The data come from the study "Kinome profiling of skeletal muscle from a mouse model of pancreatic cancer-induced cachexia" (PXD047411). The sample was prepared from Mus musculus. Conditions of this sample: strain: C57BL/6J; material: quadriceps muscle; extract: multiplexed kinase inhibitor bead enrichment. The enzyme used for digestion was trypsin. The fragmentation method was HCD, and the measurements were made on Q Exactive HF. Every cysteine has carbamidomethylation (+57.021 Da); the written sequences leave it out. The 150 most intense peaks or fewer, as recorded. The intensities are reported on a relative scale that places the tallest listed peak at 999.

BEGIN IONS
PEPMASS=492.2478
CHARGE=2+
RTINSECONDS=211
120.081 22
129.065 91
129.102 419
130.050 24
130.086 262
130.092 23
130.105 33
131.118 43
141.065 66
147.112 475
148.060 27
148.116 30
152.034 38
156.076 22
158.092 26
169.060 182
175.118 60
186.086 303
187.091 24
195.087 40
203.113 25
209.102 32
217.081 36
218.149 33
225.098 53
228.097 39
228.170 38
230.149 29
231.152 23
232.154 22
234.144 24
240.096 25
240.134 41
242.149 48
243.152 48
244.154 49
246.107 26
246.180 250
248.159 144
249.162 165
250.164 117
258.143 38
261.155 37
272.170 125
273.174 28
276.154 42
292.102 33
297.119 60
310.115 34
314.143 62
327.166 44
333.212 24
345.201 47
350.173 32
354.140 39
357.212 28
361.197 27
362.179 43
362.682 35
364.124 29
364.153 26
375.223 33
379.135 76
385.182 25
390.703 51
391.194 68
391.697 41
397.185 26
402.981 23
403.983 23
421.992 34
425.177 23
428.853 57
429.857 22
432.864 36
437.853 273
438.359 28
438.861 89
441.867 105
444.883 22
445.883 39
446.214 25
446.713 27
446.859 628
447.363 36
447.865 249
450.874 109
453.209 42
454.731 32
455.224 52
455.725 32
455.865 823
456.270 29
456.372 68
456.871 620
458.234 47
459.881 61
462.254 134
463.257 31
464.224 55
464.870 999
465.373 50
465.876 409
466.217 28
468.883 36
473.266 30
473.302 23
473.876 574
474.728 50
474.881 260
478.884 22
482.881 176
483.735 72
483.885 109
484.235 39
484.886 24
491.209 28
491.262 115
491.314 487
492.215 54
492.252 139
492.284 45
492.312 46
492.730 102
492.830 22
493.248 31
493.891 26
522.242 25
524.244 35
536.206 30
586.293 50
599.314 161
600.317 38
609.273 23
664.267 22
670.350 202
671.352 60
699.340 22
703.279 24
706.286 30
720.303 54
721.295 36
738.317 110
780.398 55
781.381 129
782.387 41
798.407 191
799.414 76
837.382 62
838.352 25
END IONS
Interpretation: GQQAHSEVK - 99%
Mods: none | Elemental formula: C40H66N14O15 | Calculated mass: 982.4832 Da | Error: -2.2 ppm | Explained intensity: 30% | Bonds covered: 7 of 8 | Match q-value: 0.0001 | Source protein: Obscurin (Obscn, A2AAJ9) | Protein's organism: Mus musculus
Identified fragments: 129.10 [y1-H2O]; 130.09 [y1-NH3]; 147.11 [y1]; 148.12 [y1 isotope]; 158.09 [a2]; 169.06 [b2-NH3]; 186.09 [b2]; 187.09 [b2 isotope]; 228.17 [y2-H2O]; 246.18 [y2]; 297.12 [b3-NH3]; 314.14 [b3]; 327.17 [y6-NH3^2+]; 354.14 [internal HSE]; 357.21 [y3-H2O]; 375.22 [y3]; 385.18 [b4]; 390.70 [y7-H2O^2+]; 391.19 [y7-NH3^2+]; 391.70 [y7-NH3^2+ isotope]; 425.18 [internal AHSE]; 453.21 [internal HSEV]; 454.73 [y8-H2O^2+]; 455.22 [y8-NH3^2+]; 455.73 [y8-NH3^2+ isotope]; 462.25 [y4]; 463.26 [y4 isotope]; 483.74 [parent-NH3^2+]; 484.24 [parent-NH3^2+ isotope]; 522.24 [b5]; 599.31 [y5]; 600.32 [y5 isotope]; 609.27 [b6]; 670.35 [y6]; 671.35 [y6 isotope]; 720.30 [b7-H2O]; 721.30 [b7-NH3]; 738.32 [b7]; 780.40 [y7-H2O]; 781.38 [y7-NH3]; 782.39 [y7-NH3 isotope]; 798.41 [y7]; 799.41 [y7 isotope]; 837.38 [b8]